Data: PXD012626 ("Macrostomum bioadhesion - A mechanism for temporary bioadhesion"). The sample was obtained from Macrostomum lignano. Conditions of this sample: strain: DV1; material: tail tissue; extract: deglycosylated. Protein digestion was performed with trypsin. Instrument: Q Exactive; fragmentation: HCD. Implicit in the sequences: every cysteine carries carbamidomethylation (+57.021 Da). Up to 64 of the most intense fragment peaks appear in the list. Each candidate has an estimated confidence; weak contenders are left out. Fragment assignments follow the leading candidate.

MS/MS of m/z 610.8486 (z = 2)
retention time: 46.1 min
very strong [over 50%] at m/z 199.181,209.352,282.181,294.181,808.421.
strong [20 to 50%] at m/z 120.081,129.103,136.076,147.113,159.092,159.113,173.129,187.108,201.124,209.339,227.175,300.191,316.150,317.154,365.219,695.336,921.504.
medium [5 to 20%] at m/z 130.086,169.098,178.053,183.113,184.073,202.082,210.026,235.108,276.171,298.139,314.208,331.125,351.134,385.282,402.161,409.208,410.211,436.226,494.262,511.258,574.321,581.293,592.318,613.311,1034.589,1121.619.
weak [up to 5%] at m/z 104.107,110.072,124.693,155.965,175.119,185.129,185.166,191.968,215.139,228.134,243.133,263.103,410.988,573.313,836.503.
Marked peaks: 147.113 = y1; 294.181 = y2; 365.219 = y3; 494.262 = y4; 581.293 = y5; 695.336 = y6; 808.421 = y7; 921.504 = y8; 1034.589 = y9; 1121.619 = y10; 187.108 = b2; 300.191 = b3; 129.103 = y1-H2O; 130.086 = y1-NH3; 276.171 = y2-H2O; 169.098 = b2-H2O; 282.181 = b3-H2O; 159.113 = a2; 173.129 = SL-CO internal; 183.113 = SL-H2O internal; 184.073 = NS-H2O internal; 199.181 = LI-CO internal; 201.124 = SL internal; 202.082 = NS internal; 227.175 = LI internal; 228.134 = LN internal; 314.208 = SLI internal; 331.125 = NSE internal; 402.161 = NSEA internal; 120.081 = imm. F
Proposed sequence: VSLILNSEAFK 99%
Modified residues: none; Monoisotopic mass: 1219.6812 Da; Matched intensity: 67%; Bond coverage: 10 of 10; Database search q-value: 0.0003; Measured neutral mass: 1219.683 Da; Order taken from the database: none